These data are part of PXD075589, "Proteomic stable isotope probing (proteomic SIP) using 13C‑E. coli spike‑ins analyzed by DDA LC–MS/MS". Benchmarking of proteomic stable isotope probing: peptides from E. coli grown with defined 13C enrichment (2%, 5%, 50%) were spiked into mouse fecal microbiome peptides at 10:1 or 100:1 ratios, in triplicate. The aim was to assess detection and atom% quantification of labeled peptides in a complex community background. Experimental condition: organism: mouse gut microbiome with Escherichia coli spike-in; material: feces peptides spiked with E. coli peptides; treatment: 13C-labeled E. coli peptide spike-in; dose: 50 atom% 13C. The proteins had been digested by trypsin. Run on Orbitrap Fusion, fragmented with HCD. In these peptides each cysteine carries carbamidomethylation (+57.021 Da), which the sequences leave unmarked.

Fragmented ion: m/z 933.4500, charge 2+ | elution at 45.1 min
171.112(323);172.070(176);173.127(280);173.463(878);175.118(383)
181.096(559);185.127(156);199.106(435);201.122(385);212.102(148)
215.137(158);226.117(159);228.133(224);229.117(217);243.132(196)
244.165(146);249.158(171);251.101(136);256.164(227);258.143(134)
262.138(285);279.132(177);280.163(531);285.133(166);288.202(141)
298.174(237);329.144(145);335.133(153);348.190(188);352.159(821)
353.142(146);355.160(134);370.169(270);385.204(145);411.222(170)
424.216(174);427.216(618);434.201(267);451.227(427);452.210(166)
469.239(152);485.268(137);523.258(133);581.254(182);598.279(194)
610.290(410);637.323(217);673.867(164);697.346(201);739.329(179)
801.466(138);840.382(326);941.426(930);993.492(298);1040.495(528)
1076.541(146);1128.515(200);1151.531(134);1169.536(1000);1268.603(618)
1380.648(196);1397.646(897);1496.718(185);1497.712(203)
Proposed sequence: GNPTVEVEVTTESGSFGR
Est. probability: 99%
Monoisotopic mass: 1864.8803 Da | Precursor error: +2.8 ppm | Precursor neutral mass: 1864.885 Da | Residues the ladder does not order: G1-N2, P3-T4, G14-G17
Ion assignments:
y11: 1169.536
y9: 941.426
y13: 1397.646
b4-18: 352.159
int. PTVE: 427.216
y12: 1268.603
int. PT-18: 181.096
int. PTV-18: 280.163
y10: 1040.495
int. PT: 199.106
b5-18: 451.227
y6: 610.290
int. TV: 201.122
y1: 175.118
y8: 840.382
int. PT-28: 171.112
int. TV-28: 173.127
b4: 370.169
int. PTV: 298.174
int. VE: 229.117
y14 isotope: 1497.712
b7: 697.346
b6: 598.279
y14: 1496.718
b6-17: 581.254
y7: 739.329
b2: 172.070
b5-17: 452.210
b5: 469.239
int. NP: 212.102
b4-17: 353.142
y11-18: 1151.531
y5: 523.258